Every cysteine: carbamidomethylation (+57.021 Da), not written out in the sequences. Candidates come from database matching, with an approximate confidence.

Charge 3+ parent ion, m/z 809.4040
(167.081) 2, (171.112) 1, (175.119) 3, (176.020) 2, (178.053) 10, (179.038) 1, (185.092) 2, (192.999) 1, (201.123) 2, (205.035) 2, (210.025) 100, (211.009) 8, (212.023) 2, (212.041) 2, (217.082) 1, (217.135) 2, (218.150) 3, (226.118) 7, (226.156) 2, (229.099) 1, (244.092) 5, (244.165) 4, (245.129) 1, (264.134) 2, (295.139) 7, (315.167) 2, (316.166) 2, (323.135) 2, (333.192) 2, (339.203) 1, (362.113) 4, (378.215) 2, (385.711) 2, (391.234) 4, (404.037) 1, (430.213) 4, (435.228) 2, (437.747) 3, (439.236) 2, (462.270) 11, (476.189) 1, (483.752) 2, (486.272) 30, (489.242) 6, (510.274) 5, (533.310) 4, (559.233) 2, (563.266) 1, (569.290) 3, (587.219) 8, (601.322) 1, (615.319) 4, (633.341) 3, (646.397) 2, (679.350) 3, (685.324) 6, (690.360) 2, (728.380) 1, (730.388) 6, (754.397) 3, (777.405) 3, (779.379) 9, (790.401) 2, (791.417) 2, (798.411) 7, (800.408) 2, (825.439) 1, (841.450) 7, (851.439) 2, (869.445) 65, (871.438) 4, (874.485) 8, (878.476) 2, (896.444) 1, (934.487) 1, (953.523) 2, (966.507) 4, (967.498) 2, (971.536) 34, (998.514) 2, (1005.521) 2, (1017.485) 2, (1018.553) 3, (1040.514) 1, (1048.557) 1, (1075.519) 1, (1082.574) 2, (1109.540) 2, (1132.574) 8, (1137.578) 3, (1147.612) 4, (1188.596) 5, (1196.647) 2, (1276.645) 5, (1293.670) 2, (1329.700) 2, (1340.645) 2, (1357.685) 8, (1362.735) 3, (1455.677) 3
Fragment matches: 218.150 is y(2)+; 462.270 is y(4)+; 533.310 is y(5)+; 646.397 is y(6)+; 874.485 is y(8)+; 437.747 is y(8)++; 971.536 is y(9)+; 486.272 is y(9)++; 1196.647 is y(11)+; 779.379 is y(14)++; 871.438 is y(16)++; 685.324 is b(6)+; 798.411 is b(7)+; 869.445 is b(8)+; 435.228 is b(8)++; 966.507 is b(9)+; 483.752 is b(9)++; 1455.677 is b(13)+; 201.123 is y(2)-NH3+; 1082.574 is y(10)-NH3+; 633.341 is y(12)-H3PO4++; 1362.735 is y(13)-H3PO4+; 730.388 is y(14)-H3PO4++; 851.439 is b(8)-H2O+; 1132.574 is b(11)-H3PO4+; 615.319 is b(12)-H3PO4++; 1357.685 is b(13)-H3PO4+; 679.350 is b(13)-H3PO4++; 315.167 is a(3)+; 841.450 is a(8)+; 217.135 is internal-ML-CO; 226.118 is internal-PQ; 229.099 is internal-PM; 244.092 is internal-QD; 245.129 is internal-ML; 316.166 is internal-MLA; 362.113 is internal-PPS(+79.97); 439.236 is internal-PPML; 510.274 is internal-PPMLA; 587.219 is internal-PPS(+79.97)PQ; 967.498 is b(9)+ isotope
Interpretation: VQDRADLAPPS(+79.97)PQPPMLAPFAK (prob. 99%)
Modifications: phosphorylation on S11 | Monoisotopic mass: 2425.1865 Da | Mass error: +1.5 ppm | Intensity explained: 54% | Protein: Transcription initiation factor TFIID subunit 3 (Taf3, Q5HZG4) | Position in protein: 233-254 | Taxon: Mus musculus | Residues whose order the peaks leave open: V1-D6, P10-S11, P12-Q13, P15-M16, P19-F20, A21-K22

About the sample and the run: This one is from Mus musculus. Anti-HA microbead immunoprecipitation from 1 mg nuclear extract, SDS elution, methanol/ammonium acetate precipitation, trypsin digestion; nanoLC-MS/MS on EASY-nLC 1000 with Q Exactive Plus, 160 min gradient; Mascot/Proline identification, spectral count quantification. Sample details: strain: E14TG2a embryonic stem cells; material: nuclear extract; genotype: control (no tagged E2F6); treatment: anti-HA immunoprecipitation. What were the spectra measured on? Q Exactive Plus.